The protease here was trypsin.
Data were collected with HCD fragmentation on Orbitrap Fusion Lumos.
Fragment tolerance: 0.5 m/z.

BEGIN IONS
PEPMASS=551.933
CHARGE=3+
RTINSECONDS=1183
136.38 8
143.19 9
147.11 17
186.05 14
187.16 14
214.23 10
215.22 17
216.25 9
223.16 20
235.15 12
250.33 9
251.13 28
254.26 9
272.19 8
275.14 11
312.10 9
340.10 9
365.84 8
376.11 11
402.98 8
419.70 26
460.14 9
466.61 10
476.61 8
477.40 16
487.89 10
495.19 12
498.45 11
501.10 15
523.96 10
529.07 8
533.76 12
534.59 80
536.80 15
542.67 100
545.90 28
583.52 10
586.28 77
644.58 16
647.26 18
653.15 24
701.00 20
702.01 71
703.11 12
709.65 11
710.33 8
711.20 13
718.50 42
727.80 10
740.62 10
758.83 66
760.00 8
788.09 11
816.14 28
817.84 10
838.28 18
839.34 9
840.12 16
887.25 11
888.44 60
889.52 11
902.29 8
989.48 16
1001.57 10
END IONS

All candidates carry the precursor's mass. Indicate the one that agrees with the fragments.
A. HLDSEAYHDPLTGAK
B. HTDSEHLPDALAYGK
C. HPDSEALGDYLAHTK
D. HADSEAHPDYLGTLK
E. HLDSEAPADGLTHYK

A (HLDSEAYHDPLTGAK). b and y ions matched to peaks: 21 for A, 5 for B, 6 for C, 3 for D and 13 for E.

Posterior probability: 0.99
Fragment assignments: y1 at 147.11, y3 at 275.14, y4 at 376.11, y6 at 586.28, y8 at 838.28, y8^2 at 419.70, y9 at 1001.57, y9^2 at 501.10, y10^2 at 536.80, y12^2 at 644.58, y13^2 at 702.01, y14^2 at 758.83, b2 at 251.13, b6 at 653.15, b7 at 816.14, b8^2 at 477.40, b9^2 at 534.59, b10^2 at 583.52, b13^2 at 718.50, precursor-H2O^3 at 545.90, y8+i at 839.34